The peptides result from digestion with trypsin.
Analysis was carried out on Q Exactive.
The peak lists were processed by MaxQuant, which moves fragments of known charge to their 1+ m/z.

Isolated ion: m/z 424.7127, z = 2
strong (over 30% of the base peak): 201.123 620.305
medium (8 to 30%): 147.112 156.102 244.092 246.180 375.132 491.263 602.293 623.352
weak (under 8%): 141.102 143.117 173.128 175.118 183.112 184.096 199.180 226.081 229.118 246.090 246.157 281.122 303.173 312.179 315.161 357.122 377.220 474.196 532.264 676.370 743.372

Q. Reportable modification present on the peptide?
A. No, none.

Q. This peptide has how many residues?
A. A total of 7 residues.

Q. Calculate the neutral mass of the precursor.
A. The calculation (m/z − 1.00728) × 2 returns 847.411 Da.

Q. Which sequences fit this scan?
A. DIENMVK
Estimated confidence: 99%

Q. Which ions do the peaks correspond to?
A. 147.11 y1; 201.12 a2; 226.08 int(EN-H2O); 229.12 b2; 244.09 int(EN); 246.09 int(NM); 246.18 y2; 357.12 int(ENM-H2O); 375.13 int(ENM); 377.22 y3; 474.20 int(ENMV); 491.26 y4; 602.29 y5-H2O; 620.31 y5

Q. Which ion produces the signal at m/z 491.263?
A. At m/z 491.263 the ion is y4, which denotes the last 4 residues (NMVK), charge 1+.